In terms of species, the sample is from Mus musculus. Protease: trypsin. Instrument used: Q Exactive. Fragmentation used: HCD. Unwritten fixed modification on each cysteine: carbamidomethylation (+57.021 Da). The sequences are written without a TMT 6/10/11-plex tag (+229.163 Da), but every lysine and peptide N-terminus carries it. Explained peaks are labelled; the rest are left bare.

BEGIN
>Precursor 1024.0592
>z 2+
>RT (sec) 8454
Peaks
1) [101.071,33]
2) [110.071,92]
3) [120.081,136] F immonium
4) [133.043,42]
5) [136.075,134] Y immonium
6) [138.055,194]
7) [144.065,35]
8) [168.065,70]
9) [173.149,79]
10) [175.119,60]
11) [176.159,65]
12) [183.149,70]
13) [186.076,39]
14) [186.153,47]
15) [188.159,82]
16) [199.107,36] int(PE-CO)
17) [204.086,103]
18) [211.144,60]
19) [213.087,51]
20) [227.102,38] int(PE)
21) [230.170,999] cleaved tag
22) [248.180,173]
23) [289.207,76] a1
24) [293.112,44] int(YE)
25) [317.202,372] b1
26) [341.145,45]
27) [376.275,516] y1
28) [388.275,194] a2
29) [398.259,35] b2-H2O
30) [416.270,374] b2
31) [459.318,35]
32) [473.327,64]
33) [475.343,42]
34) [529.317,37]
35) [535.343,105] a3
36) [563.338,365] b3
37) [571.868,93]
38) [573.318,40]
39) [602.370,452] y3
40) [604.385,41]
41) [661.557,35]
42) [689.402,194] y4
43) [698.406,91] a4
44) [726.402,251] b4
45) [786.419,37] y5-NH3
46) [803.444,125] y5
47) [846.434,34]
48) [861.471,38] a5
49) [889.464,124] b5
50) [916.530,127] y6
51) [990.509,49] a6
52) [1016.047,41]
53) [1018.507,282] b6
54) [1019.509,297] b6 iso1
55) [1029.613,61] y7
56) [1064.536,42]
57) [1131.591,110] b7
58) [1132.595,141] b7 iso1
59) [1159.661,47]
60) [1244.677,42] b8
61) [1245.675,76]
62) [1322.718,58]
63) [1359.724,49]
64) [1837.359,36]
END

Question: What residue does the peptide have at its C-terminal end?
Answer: Lysine, symbol K.

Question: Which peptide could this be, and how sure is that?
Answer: SVFYYEILNSPEK
Reliability: 0.99

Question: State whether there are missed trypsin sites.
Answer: Count: 0.

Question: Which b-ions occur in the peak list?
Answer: b1, b2, b3, b4, b5, b6, b7 and b8.

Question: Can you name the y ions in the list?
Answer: y1, y3, y4, y5, y6 and y7.